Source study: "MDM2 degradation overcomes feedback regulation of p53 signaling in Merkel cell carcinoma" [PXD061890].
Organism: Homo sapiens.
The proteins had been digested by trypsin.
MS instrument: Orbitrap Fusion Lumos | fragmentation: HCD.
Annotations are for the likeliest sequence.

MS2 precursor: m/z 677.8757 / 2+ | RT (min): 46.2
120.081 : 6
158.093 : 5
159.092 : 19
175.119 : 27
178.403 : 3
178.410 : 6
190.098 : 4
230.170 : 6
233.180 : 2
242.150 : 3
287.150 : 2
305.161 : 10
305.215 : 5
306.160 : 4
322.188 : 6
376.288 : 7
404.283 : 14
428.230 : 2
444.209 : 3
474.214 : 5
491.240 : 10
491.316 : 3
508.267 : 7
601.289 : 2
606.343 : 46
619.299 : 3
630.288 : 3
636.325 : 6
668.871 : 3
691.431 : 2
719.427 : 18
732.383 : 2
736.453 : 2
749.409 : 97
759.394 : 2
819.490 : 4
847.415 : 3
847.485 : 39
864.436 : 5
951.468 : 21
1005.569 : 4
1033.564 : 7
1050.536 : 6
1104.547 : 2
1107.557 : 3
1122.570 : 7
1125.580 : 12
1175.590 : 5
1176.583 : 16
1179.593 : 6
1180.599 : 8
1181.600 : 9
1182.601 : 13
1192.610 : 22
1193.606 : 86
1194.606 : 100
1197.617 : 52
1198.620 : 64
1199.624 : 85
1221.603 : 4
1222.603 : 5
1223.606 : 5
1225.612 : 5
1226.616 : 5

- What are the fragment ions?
  y1 (175.119), y2 (322.188), y3 (508.267), y4 (636.325), y5 (749.409), y6 (864.436), y7 (951.468), b1 (404.283), b2 (491.316), b3 (606.343), b4 (719.427), b5 (847.485), b6 (1033.564), y1-NH3 (158.093), y2-NH3 (305.161), y3-NH3 (491.240), y4-NH3 (619.299), y5-NH3 (732.383), y6-NH3 (847.415), a1 (376.288), a4 (691.431), a5 (819.490), a6 (1005.569), precursor-H2O++ (668.871), IQW internal (428.230), SDIQ internal (444.209), Imm-F (120.081), Imm-W (159.092), tag ion (305.215)

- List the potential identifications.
  (+304.21)-VSDIQWFR
Match probability: 0.99

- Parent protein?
  Phosphomevalonate kinase (PMVK, Q15126), residues 112 to 119.

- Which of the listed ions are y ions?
  y1, y2, y3, y4, y5, y6 and y7.

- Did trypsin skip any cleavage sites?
  No, none.

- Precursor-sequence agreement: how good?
  +0.2 ppm, based on a calculated m/z of 677.8756.